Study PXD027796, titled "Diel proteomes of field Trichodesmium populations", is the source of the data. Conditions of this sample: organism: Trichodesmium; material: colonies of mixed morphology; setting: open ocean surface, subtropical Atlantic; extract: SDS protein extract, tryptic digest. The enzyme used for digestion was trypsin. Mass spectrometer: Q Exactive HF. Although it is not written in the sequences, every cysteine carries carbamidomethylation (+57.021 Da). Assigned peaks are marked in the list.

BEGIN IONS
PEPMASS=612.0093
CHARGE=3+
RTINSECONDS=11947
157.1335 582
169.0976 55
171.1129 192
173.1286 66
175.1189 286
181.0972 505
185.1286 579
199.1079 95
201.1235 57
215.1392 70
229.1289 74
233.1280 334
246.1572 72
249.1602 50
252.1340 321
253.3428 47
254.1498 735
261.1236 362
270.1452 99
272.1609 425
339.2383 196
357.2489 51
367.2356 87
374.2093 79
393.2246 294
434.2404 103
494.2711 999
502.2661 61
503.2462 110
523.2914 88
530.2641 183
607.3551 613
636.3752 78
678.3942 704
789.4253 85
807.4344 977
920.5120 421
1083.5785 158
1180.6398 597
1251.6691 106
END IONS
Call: unidentified
Precursor neutral mass: 1833.006 Da